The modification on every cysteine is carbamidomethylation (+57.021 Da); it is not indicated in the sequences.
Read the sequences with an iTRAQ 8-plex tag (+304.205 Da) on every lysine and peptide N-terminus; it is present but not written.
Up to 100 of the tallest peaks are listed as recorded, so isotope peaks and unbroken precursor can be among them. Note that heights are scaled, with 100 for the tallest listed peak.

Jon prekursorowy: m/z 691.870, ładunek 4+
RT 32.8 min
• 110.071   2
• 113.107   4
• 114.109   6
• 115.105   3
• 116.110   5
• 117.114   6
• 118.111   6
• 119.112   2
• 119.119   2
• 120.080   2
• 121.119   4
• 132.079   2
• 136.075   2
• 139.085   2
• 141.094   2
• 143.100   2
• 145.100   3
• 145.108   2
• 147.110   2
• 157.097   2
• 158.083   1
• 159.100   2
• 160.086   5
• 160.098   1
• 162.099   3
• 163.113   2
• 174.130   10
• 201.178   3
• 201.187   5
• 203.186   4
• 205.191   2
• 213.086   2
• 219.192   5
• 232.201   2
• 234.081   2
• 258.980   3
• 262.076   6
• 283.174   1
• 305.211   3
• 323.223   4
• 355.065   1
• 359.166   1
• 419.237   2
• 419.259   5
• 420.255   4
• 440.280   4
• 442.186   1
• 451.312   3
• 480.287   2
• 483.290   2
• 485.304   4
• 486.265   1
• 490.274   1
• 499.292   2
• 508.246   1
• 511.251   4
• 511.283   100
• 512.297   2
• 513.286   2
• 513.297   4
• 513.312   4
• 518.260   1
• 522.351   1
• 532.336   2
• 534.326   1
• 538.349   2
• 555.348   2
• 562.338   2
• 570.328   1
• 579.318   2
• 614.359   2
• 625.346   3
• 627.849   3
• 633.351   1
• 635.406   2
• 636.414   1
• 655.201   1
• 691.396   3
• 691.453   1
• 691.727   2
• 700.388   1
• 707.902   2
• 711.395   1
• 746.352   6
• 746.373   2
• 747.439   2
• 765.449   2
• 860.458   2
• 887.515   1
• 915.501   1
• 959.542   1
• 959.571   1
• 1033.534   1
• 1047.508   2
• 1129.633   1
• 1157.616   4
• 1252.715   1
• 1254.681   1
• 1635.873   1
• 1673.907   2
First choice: GGRPNEIEPPPPEMPPWQK 0.90
Modified residues: only the fixed ones | Formula: C111[13C]14H194N32[15N]2O34S | Calculated mass: 2763.4628 Da | Share of listed intensity explained: 19% | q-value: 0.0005 | Order taken from the database: G1-G2, R3-E6, I7-E8, P10-M14, W17-Q18
Interpreted peaks:
| m/z | ion |
|---|---|
| 113.11 | tag reporter |
| 114.11 | tag reporter |
| 115.11 | tag reporter |
| 116.11 | tag reporter |
| 117.11 | tag reporter |
| 118.11 | tag reporter |
| 119.11 | tag reporter |
| 119.12 | tag reporter |
| 121.12 | tag reporter |
| 419.26 | b2 |
| 451.31 | y1 |
| 480.29 | y5^2 |
| 579.32 | b8^2 |
| 627.85 | b9^2 |
| 765.45 | y3 |
| 860.46 | y12-NH3^2 |
| 915.50 | b6 |
| 959.57 | y5 |
| 1129.63 | a8 |
| 1157.62 | b8 |
| 1254.68 | b9 |

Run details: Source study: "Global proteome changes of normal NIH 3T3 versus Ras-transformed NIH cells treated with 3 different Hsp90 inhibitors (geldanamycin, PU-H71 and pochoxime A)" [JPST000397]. The sample was prepared from Mus musculus. Conditions of this sample: material: cultured fibroblast cells; time: 24 h treatment; medium: DMEM with 10% fetal bovine serum; mixed in run: normal NIH-3T3 and Ras-transformed NIH-3T3 cells treated with vehicle (DMSO), geldanamycin, PU-H71 or pochoxime A. The proteins underwent trypsin digestion. The instrument in this experiment was TripleTOF 5600.